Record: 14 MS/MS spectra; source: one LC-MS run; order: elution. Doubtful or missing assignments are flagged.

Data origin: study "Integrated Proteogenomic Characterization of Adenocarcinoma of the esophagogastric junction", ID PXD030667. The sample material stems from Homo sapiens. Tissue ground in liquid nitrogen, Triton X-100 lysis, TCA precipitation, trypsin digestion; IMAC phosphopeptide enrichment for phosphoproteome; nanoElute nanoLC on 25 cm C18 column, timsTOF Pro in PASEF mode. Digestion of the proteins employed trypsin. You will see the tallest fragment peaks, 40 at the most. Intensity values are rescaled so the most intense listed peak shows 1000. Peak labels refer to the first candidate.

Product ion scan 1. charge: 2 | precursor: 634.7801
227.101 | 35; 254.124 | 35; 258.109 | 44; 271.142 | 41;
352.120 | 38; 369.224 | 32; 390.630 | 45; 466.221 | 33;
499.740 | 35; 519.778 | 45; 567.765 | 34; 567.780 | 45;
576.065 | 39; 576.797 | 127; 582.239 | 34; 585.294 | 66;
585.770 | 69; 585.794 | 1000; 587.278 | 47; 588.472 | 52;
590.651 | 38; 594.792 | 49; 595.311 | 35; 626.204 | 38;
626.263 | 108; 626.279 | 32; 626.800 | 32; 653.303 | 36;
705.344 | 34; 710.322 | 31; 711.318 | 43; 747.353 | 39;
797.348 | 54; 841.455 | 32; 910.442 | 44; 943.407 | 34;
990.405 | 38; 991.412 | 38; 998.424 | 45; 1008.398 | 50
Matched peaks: 254.124 b(2)-NH3 | 585.794 parent-H3PO4²⁺ | 626.279 parent-NH3²⁺ | 653.303 b(6)-H3PO4 | 710.322 b(7)-H3PO4 | 797.348 b(8)-H3PO4 | 910.442 b(9)-H3PO4 | 990.405 b(9)-H2O | 991.412 b(9)-H2O iso1 | 998.424 y(9) | 1008.398 b(9)
Possible peptides:
- NRPSS(ph)EGSINK (prob. 45%)
- NRPS(ph)SEGSINK (prob. 45%)
- NRPSSEGS(ph)INK (prob. 5%)
The peaks do not settle the modification site.
Organism: Homo sapiens

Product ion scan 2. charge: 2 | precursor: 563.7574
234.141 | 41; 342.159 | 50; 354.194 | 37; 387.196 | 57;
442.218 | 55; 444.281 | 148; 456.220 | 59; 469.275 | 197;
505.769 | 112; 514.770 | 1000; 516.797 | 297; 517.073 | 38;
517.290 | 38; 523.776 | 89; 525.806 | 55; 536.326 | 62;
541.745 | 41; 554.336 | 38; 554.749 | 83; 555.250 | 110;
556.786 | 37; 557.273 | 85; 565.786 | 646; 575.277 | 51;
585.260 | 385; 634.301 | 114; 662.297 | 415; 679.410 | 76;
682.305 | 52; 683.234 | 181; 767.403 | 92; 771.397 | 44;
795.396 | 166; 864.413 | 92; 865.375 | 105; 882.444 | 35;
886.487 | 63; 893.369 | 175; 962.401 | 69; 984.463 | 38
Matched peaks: 234.141 y(2) | 387.196 b(3) | 444.281 y(4) | 456.220 b(4)-H3PO4 | 514.770 parent-H3PO4²⁺ | 554.749 parent-H2O²⁺ | 555.250 parent-H2O²⁺ iso1 | 585.260 b(5)-H3PO4 | 682.305 b(6)-H3PO4 | 683.234 b(5) | 795.396 b(7)-H3PO4 | 865.375 a(7) | 893.369 b(7)
Possible peptides:
- TRES(ph)EPLSK (prob. 95%)
Modifications: phosphorylation on S4; Calculated monoisotopic mass: 1125.5067 Da; Organism: Homo sapiens

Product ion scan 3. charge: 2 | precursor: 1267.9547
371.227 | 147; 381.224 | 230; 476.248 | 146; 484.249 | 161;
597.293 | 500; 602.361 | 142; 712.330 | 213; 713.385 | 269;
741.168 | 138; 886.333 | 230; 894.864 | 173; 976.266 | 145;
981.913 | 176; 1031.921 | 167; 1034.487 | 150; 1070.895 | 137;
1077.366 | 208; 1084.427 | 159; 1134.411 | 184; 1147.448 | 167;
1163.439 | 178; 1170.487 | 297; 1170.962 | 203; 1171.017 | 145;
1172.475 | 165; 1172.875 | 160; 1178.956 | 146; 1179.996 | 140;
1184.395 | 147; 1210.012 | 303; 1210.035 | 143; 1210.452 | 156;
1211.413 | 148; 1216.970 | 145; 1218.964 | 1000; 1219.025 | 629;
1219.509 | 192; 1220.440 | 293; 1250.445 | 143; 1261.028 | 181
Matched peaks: 371.227 b(4) | 381.224 y(3) | 597.293 y(5) | 712.330 y(6) | 1077.366 y(19)-H3PO4²⁺ | 1211.413 y(21)²⁺ | 1218.964 parent-H3PO4²⁺
Possible peptides:
- IGISS(ph)EENDDNSDES(ph)ADSEPHK (prob. 30%)
- IGISSEENDDNS(ph)DES(ph)ADSEPHK (prob. 25%)
- IGIS(ph)SEENDDNSDES(ph)ADSEPHK (prob. 10%)
- IGISS(ph)EENDDNS(ph)DESADSEPHK (prob. 10%)
The peaks do not settle the modification site.

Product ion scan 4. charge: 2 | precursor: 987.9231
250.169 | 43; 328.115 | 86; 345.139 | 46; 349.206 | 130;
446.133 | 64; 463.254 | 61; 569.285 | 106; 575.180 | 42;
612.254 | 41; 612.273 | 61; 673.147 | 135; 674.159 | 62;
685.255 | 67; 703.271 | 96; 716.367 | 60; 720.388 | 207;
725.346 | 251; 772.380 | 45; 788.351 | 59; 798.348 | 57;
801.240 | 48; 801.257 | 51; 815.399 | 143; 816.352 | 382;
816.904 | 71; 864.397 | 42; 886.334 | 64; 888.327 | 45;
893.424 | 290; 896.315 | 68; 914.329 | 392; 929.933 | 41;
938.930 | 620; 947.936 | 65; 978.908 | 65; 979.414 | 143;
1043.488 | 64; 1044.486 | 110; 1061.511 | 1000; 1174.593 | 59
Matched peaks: 349.206 y(3) | 446.133 b(4)-H3PO4 | 463.254 y(4) | 575.180 b(5)-H3PO4 | 673.147 b(5) | 703.271 b(6)-H3PO4 | 716.367 y(13)²⁺ | 720.388 y(7) | 772.380 y(14)-NH3²⁺ | 801.257 b(6) | 815.399 y(15)-H3PO4²⁺ | 816.352 b(7)-H3PO4 | 864.397 y(15)²⁺ | 886.334 a(7) | 896.315 b(7)-H2O | 914.329 b(7) | 938.930 parent-H3PO4²⁺ | 978.908 parent-H2O²⁺ | 979.414 parent-NH3²⁺ | 1043.488 y(10)-H2O | 1044.486 y(10)-NH3 | 1061.511 y(10) | 1174.593 y(11)
Possible peptides:
- SC(cam)S(ph)EEKIPEDGSLNTTK (prob. 95%)
- S(ph)C(cam)SEEKIPEDGSLNTTK (prob. 5%)
The peaks do not settle the modification site.
Modifications: carbamidomethylation on C2 and phosphorylation on S3; Calculated monoisotopic mass: 1973.8289 Da; Organism: Homo sapiens

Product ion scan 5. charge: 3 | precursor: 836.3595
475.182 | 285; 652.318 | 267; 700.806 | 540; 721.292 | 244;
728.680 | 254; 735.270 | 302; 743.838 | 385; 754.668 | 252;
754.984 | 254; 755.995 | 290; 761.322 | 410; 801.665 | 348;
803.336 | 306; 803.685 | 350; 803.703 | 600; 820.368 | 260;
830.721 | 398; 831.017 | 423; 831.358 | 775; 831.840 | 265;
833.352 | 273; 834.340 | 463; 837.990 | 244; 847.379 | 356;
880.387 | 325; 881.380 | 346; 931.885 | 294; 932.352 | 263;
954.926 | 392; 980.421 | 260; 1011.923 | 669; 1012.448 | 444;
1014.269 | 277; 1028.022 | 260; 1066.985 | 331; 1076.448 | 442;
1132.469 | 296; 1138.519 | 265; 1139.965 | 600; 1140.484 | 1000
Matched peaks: 700.806 y(13)²⁺ | 743.838 b(13)²⁺ | 803.336 y(21)³⁺ | 803.703 parent-H3PO4³⁺ | 834.340 b(14)²⁺ | 847.379 b(7) | 880.387 y(16)²⁺
Possible peptides:
- VEQEDFVMEGHGKT(ph)PPPGEESK (prob. 40%)
- VEQEDFVMEGHGKTPPPGEES(ph)K (prob. 20%)
The peaks do not settle the modification site.

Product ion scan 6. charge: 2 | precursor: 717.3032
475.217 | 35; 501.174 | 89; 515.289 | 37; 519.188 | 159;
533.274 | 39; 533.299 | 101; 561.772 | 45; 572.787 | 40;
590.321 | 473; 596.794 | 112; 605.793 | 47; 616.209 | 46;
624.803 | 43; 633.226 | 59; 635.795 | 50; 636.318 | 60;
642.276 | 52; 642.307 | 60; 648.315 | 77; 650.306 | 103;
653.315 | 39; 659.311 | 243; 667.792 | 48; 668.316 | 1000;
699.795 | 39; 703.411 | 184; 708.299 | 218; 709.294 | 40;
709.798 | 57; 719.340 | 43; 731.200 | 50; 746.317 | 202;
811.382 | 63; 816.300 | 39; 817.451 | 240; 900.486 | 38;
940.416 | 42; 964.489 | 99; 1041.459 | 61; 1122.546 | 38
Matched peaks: 515.289 y(5)-H2O | 519.188 b(6)-H3PO4 | 533.274 y(10)²⁺ | 533.299 y(5) | 561.772 y(11)²⁺ | 590.321 y(6) | 624.803 y(13)-H3PO4²⁺ | 633.226 b(7)-H3PO4 | 668.316 parent-H3PO4²⁺ | 703.411 y(7) | 708.299 parent-H2O²⁺ | 731.200 b(7) | 746.317 b(8)-H3PO4 | 817.451 y(8) | 900.486 y(9)-CH4SO | 964.489 y(9) | 1122.546 y(11)
Possible peptides:
- SGS(ph)GTM(ox)NLGGSLTR (prob. 60%)
- S(ph)GSGTM(ox)NLGGSLTR (prob. 40%)
The peaks do not settle the modification site.
Organism: Homo sapiens

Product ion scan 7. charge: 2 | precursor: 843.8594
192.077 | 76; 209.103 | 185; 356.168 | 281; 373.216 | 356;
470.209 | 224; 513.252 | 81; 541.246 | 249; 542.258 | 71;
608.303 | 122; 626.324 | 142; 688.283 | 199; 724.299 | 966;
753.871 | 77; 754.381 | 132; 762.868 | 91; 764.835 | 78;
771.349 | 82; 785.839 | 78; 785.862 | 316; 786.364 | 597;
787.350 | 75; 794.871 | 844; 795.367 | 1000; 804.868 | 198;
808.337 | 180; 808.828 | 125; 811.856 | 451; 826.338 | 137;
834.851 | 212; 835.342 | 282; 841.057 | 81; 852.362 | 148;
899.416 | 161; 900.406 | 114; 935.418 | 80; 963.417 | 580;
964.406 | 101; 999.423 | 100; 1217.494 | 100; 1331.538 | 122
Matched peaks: 209.103 b(2) | 356.168 b(3) | 373.216 y(3) | 470.209 b(4) | 513.252 a(5) | 541.246 b(5) | 626.324 y(6)-H3PO4 | 688.283 b(6) | 724.299 y(6) | 754.381 y(7)-H3PO4 | 771.349 b(7)-CH4SO | 794.871 parent-H3PO4²⁺ | 795.367 parent-H3PO4²⁺ iso1 | 808.337 y(13)²⁺ | 811.856 parent-CH4SO²⁺ | 834.851 parent-H2O²⁺ | 835.342 b(7) | 852.362 y(7) | 899.416 b(8)-CH4SO | 935.418 a(8) | 963.417 b(8) | 999.423 y(8) | 1217.494 y(10) | 1331.538 y(11)
Possible peptides:
- AHFNAM(ox)FQPSS(ph)PTR (prob. 90%)
- AHFNAM(ox)FQPS(ph)SPTR (prob. 5%)
The peaks do not settle the modification site.
Modifications: oxidation on M6 and phosphorylation on S11; Calculated monoisotopic mass: 1685.7021 Da; Organism: Homo sapiens

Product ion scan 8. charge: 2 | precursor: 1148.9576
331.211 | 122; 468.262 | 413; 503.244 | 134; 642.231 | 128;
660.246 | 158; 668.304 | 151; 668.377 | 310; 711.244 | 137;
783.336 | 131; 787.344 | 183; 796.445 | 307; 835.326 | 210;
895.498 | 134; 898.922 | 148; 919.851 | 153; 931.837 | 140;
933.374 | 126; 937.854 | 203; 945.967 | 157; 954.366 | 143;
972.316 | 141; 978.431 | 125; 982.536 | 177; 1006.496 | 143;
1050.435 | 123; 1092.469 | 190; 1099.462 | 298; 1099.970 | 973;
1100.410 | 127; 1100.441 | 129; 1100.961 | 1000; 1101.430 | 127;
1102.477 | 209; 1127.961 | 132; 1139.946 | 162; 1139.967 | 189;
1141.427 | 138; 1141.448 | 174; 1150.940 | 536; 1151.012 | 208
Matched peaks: 331.211 y(3) | 468.262 y(4) | 642.231 b(6)-H2O | 660.246 b(6) | 668.377 y(6) | 796.445 y(7) | 895.498 y(8) | 898.922 y(16)-H3PO4²⁺ | 982.536 y(9) | 1099.970 parent-H3PO4²⁺ | 1139.967 parent-H2O²⁺
Possible peptides:
- DEASEQS(ph)DEEDSVQSLHGVR (prob. 60%)
- DEAS(ph)EQSDEEDSVQSLHGVR (prob. 20%)
- DEASEQSDEEDS(ph)VQSLHGVR (prob. 5%)
The peaks do not settle the modification site.
Organism: Homo sapiens

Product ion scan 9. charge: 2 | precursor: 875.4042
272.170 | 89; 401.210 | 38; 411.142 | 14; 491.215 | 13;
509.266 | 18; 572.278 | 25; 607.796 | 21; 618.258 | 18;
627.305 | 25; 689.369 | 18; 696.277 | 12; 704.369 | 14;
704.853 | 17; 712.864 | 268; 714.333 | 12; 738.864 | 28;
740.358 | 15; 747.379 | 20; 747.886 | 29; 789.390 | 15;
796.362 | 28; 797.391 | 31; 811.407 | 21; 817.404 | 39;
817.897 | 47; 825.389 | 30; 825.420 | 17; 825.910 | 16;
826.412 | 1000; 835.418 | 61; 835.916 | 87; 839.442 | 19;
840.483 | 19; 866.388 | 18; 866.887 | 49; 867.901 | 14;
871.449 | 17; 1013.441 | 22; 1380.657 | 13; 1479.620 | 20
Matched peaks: 272.170 y(2) | 401.210 y(3) | 509.266 b(6)-H3PO4 | 572.278 y(9)²⁺ | 607.796 y(10)²⁺ | 627.305 y(5) | 712.864 y(12)²⁺ | 747.379 y(13)-H3PO4²⁺ | 747.886 y(13)-H3PO4²⁺ iso1 | 796.362 y(13)²⁺ | 826.412 parent-H3PO4²⁺ | 866.388 parent-H2O²⁺ | 866.887 parent-NH3²⁺ | 1013.441 y(8)-NH3 | 1380.657 b(13)-H3PO4
Possible peptides:
- SAS(ph)PLALC(cam)SRPEEPR (prob. 98%)
Modifications: phosphorylation on S3 and carbamidomethylation on C8; Calculated monoisotopic mass: 1748.7917 Da; Organism: Homo sapiens

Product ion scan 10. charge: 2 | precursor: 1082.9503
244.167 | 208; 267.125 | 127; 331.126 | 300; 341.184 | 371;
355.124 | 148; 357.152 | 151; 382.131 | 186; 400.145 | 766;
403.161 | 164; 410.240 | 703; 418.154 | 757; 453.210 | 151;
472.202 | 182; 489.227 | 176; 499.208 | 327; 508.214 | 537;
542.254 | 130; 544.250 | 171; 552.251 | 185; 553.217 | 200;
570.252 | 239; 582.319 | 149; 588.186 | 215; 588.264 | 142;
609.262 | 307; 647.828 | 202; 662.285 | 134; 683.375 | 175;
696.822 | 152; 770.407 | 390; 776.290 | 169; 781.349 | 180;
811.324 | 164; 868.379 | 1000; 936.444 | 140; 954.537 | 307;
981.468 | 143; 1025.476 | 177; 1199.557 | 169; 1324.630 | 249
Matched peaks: 244.167 y(2) | 331.126 b(3) | 400.145 b(4)-H2O | 410.240 y(4)-H3PO4 | 418.154 b(4) | 499.208 b(5)-H2O | 508.214 y(4) | 570.252 b(6)-H2O | 582.319 y(6)-H3PO4 | 588.264 b(6) | 609.262 y(5) | 662.285 y(6)-H2O | 683.375 y(7)-H3PO4 | 696.822 y(14)-H3PO4²⁺ | 770.407 y(8)-H3PO4 | 781.349 y(7) | 868.379 y(8) | 954.537 y(10)-H3PO4 | 981.468 y(9) | 1199.557 b(13)-H3PO4
Possible peptides:
- TDNSVASS(ph)PSSAISTATPS(ph)PK (prob. 85%)
- TDNSVAS(ph)SPSSAISTATPS(ph)PK (prob. 5%)
- TDNSVASSPS(ph)SAISTATPS(ph)PK (prob. 5%)
The peaks do not settle the modification site.
Modifications: phosphorylation on S8 and phosphorylation on S19; Calculated monoisotopic mass: 2163.8974 Da; Organism: Homo sapiens

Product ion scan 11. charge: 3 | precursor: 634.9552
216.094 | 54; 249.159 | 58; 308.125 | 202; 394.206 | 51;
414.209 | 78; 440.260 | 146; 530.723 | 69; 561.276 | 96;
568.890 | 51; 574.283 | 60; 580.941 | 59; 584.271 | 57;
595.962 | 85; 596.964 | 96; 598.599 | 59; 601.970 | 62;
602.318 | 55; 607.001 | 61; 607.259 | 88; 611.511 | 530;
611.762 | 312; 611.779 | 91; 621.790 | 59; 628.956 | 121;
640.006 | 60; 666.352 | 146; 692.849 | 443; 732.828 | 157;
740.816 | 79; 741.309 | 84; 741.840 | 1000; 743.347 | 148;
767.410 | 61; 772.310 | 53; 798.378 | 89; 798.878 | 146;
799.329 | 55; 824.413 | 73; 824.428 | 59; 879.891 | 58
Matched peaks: 308.125 b(3) | 440.260 y(4) | 628.956 parent-H2O³⁺ | 666.352 y(6) | 692.849 y(14)-H3PO4²⁺ | 732.828 y(14)-H2O²⁺ | 741.840 y(14)²⁺ | 767.410 y(7) | 798.378 y(15)²⁺ | 798.878 y(15)²⁺ iso1 | 824.428 y(8)
Possible peptides:
- SGYIPSGHS(ph)LGTPEPAPR (prob. 65%)
- SGYIPS(ph)GHSLGTPEPAPR (prob. 25%)
The peaks do not settle the modification site.
Organism: Homo sapiens

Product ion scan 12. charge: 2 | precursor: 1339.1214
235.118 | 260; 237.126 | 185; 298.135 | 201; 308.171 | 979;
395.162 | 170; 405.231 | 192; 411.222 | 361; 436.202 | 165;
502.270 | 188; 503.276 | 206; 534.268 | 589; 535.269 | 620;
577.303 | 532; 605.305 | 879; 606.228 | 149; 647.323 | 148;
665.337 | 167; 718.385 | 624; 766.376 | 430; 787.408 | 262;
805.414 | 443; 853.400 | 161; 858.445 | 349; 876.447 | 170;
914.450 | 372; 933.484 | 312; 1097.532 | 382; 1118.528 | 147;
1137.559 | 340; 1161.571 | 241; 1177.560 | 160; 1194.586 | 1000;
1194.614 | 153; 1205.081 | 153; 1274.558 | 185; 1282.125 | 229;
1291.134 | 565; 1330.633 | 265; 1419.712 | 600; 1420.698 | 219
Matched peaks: 235.118 internal HP | 308.171 b(3) | 405.231 b(4) | 411.222 internal PEAL | 502.270 y(4) | 534.268 b(5) | 605.305 b(6) | 665.337 y(5) | 718.385 b(7) | 766.376 y(6) | 787.408 b(8)-H2O | 805.414 b(8) | 858.445 b(9)-H2O | 876.447 b(9) | 933.484 b(10) | 1097.532 y(9) | 1177.560 y(10)-NH3 | 1194.586 y(10) | 1205.081 y(23)-H3PO4²⁺ | 1330.633 parent-NH3²⁺ | 1419.712 y(12)
Possible peptides:
- LGHPEALSAGTGS(ph)PQPPSFTYAQQR (prob. 90%)
- LGHPEALSAGT(ph)GSPQPPSFTYAQQR (prob. 10%)
The peaks do not settle the modification site.
Modifications: phosphorylation on S13; Calculated monoisotopic mass: 2676.2333 Da; Organism: Homo sapiens

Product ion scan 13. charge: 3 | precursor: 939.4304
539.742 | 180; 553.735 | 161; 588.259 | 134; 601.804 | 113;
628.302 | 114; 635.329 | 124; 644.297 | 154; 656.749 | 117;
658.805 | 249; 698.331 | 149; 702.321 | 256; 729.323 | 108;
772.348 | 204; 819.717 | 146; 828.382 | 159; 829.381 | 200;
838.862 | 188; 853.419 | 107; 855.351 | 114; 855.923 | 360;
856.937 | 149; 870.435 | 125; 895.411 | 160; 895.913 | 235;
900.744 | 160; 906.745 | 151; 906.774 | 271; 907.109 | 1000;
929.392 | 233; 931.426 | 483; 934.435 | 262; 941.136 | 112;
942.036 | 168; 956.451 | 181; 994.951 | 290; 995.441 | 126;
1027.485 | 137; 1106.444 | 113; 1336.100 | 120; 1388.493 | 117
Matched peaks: 553.735 b(8)²⁺ | 628.302 y(10)²⁺ | 658.805 b(10)²⁺ | 698.331 y(12)-H2O²⁺ | 702.321 b(11)²⁺ | 772.348 b(13)-H2O²⁺ | 828.382 y(6) | 838.862 b(14)²⁺ | 855.923 y(15)²⁺ | 895.411 b(15)²⁺ | 895.913 b(15)²⁺ iso1 | 906.774 parent-H3PO4³⁺ | 956.451 y(7) | 994.951 b(17)²⁺ | 1027.485 y(8)
Possible peptides:
- RYSDKY(ph)NVPISSADIAQNQEFYK (prob. 60%)
- RY(ph)SDKYNVPISSADIAQNQEFYK (prob. 20%)
- RYS(ph)DKYNVPISSADIAQNQEFYK (prob. 5%)
The peaks do not settle the modification site.
Organism: Homo sapiens

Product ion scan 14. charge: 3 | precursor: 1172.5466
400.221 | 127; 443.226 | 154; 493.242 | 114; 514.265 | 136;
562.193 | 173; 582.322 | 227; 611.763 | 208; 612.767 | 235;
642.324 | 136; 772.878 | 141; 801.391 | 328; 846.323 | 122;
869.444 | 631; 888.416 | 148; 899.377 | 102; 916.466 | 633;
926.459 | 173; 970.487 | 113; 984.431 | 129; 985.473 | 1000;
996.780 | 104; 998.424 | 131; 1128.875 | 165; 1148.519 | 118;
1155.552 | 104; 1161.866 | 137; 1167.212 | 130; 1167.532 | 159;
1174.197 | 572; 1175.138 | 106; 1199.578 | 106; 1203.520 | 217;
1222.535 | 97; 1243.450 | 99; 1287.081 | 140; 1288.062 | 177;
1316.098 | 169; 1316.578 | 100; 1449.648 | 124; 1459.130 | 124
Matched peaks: 443.226 b(4)-NH3 | 493.242 y(9)²⁺ | 514.265 b(5)-NH3 | 642.324 b(6)-NH3 | 801.391 y(7) | 869.444 b(8)-NH3 | 888.416 y(8) | 899.377 y(17)²⁺ | 926.459 b(9)-NH3 | 985.473 y(9) | 1287.081 y(26)²⁺
Possible peptides:
- QFIAAQNLGPASGHGTPASSPSSS(ph)SLPSPM(ox)SPTPR (prob. 15%)
- QFIAAQNLGPASGHGTPASSPSSSS(ph)LPSPM(ox)SPTPR (prob. 10%)
- QFIAAQNLGPASGHGTPASS(ph)PSSSSLPSPM(ox)SPTPR (prob. 10%)
- QFIAAQNLGPASGHGTPASSPSS(ph)SSLPSPM(ox)SPTPR (prob. 10%)
The peaks do not settle the modification site.